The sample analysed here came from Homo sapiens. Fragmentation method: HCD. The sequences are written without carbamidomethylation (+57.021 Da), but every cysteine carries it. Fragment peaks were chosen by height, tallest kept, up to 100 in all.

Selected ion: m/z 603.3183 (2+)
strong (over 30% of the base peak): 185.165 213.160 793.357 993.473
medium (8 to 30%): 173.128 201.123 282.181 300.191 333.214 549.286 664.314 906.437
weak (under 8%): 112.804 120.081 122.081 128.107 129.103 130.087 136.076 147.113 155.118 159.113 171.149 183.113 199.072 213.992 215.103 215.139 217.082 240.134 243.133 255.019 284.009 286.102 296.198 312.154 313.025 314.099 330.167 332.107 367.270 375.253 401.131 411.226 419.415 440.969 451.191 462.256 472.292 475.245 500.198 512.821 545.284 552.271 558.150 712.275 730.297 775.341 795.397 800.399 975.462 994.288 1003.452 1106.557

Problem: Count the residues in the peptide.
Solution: The peptide has 11 residues.

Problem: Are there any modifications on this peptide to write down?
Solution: No reportable modification.

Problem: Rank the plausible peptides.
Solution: VLSLEDSESVK (99%)

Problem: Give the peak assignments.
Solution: y1 at 147.113 | y3 at 333.214 | y4 at 462.256 | y5 at 549.286 | y6 at 664.314 | y7 at 793.357 | y8 at 906.437 | y9 at 993.473 | y10 at 1106.557 | b2 at 213.160 | b3 at 300.191 | y1-H2O at 129.103 | y1-NH3 at 130.087 | y7-H2O at 775.341 | y9-H2O at 975.462 | b3-H2O at 282.181 | a2 at 185.165 | internal-LS-CO at 173.128 | internal-LS-H2O at 183.113 | internal-SE-H2O at 199.072 | internal-LS at 201.123 | internal-LE-CO at 215.139 | internal-SE at 217.082 | internal-LE at 243.133 | internal-SLE-H2O at 312.154 | internal-EDS-H2O at 314.099 | internal-SLE at 330.167 | internal-EDS at 332.107

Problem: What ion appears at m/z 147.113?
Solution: Ion: y1. m/z: 147.113. Corresponds to the last residue (K), charge 1+.

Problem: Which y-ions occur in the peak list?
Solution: y1, y3, y4, y5, y6, y7, y8, y9 and y10.

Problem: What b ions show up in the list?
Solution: b2 and b3.

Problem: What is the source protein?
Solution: Uncharacterized protein C3orf20 (C3orf20, Q8ND61), residues 837 to 847.